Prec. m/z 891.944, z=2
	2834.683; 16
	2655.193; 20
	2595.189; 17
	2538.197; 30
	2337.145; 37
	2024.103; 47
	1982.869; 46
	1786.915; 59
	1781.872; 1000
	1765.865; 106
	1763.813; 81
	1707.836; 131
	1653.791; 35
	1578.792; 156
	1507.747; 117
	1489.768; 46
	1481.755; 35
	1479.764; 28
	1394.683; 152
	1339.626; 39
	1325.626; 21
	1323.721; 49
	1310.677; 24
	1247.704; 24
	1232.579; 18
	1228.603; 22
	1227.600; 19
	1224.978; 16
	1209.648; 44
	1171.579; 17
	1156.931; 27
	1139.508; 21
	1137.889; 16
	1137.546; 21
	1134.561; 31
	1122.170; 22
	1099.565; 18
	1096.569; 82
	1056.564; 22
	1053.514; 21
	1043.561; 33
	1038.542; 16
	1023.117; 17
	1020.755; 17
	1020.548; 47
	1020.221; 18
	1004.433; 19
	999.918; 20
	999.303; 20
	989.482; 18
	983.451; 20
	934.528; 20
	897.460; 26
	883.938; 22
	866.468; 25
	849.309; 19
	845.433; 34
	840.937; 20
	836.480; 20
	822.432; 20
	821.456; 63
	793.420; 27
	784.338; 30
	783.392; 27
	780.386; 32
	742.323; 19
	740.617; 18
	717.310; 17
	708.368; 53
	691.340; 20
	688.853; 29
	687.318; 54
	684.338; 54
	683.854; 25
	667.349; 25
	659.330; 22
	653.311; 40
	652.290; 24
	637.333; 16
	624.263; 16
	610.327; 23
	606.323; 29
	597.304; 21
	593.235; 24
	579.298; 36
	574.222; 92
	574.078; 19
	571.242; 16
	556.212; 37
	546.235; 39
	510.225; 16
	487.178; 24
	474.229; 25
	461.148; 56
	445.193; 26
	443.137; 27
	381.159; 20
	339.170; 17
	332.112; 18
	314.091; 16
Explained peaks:
- y6, 597.304
- y7, 684.338
- y8, 783.392
- y11, 1096.569
- y12, 1209.648
- b3, 332.112
- b4, 461.148
- b5, 574.222
- b6, 687.318
- b10, 1099.565
- b13, 1394.683
- b14, 1507.747
- b15, 1578.792
- b16, 1707.836
- y6-H2O, 579.298
- b3-H2O, 314.091
- b4-H2O, 443.137
- b5-H2O, 556.212
- b9-NH3, 983.451
- b12-H2O(2+), 653.311
- b13-H2O(2+), 688.853
- b14-H2O, 1489.768
- b16-H2O(2+), 845.433
- a5, 546.235
- a14, 1479.764
- internal SDEL, 445.193
Suggested sequence: ESDELIGQKVSHALAEG
Reliability: 99%
Explained intensity: 32% | Cleavages seen: 11 of 16 | Residues the ladder does not order: E1-D3, G7-K9, H12-A13

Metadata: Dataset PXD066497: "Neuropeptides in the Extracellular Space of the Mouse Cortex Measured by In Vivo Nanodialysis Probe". The sample was taken from Mus musculus. The spectra come from peptides that were not subjected to protease digestion. Instrument of acquisition: timsTOF Pro.